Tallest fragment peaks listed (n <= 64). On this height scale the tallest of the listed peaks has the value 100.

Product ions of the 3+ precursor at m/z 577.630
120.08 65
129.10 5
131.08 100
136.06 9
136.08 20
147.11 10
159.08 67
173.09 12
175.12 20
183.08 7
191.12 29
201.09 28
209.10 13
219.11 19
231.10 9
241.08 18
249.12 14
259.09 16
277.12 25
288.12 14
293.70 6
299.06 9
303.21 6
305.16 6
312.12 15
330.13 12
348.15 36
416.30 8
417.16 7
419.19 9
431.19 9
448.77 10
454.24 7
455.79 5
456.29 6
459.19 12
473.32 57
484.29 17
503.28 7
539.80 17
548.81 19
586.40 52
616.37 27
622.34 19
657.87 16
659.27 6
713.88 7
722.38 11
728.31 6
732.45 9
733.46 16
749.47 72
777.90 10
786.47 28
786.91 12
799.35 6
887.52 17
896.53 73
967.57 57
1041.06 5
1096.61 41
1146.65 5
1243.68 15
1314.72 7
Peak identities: y1 at 175.12, y2 at 303.21, y3 at 416.30, y4 at 473.32, y5 at 586.40, y5(2+) at 293.70, y6 at 749.47, y7 at 896.53, y7(2+) at 448.77, y8 at 967.57, y8(2+) at 484.29, y9 at 1096.61, y9(2+) at 548.81, y10 at 1243.68, y10(2+) at 622.34, y11 at 1314.72, y11(2+) at 657.87, y12(2+) at 722.38, y13(2+) at 786.91, b2 at 159.08, b3 at 288.12, b4 at 417.16, y4-17 at 456.29, y9-18(2+) at 539.80, y12-17(2+) at 713.88, y13-18(2+) at 777.90, a2 at 131.08, int. AE-28 at 173.09, int. AE-18 at 183.08, int. AF-28 at 191.12, int. AE at 201.09, int. AF at 219.11, int. EE-28 at 231.10, int. EE-18 at 241.08, int. FE-28 at 249.12, int. EE at 259.09, int. FE at 277.12, int. AEE-18 at 312.12, int. AEE at 330.13, int. EAF at 348.15, int. AFEA at 419.19, immonium F at 120.08, immonium Y at 136.08
Hits:
1) SAEEAFEAFYLGLKR (99%)
Formula: C80H119N19O24
Intensity explained: 83%
Cleavages seen: 13 of 14
Residues the ladder does not order: S1-A2

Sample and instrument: Protease used: trypsin. These spectra were measured on Orbitrap Fusion.